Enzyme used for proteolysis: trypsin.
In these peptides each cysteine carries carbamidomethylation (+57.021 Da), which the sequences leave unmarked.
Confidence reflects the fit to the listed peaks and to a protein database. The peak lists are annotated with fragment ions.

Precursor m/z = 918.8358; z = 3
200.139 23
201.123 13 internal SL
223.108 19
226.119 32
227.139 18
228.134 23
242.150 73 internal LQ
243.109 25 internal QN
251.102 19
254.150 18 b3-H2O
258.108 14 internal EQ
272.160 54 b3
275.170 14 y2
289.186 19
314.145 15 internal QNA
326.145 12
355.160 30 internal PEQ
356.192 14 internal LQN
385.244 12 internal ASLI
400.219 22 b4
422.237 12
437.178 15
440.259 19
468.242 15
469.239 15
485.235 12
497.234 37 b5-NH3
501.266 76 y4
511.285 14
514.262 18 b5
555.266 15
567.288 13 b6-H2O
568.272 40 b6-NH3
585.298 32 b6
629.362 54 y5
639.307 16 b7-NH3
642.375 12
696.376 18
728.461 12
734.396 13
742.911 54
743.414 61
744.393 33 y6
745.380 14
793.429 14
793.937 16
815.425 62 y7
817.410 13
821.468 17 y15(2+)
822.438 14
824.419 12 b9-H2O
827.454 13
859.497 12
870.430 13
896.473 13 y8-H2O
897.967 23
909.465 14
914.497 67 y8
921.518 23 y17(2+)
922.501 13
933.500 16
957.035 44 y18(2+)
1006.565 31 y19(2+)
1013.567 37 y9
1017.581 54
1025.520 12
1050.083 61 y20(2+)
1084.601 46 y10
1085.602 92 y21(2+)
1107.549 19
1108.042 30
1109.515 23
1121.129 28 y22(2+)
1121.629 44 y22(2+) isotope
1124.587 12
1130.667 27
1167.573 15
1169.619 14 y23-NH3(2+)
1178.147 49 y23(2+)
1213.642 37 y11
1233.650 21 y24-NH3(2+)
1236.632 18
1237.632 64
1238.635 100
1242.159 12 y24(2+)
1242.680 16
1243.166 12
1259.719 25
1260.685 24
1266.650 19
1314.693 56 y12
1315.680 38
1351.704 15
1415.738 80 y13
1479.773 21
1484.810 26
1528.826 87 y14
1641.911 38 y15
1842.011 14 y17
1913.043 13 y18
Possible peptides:
#1 SALQNAASVASLILTTEAVVADKPEQK (prob. 99%)
Mods: none | Formula: C119H204N32O42 | Intensity explained: 58% | Bond coverage: 21 of 26 | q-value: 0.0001 | Observed mass: 2753.486 Da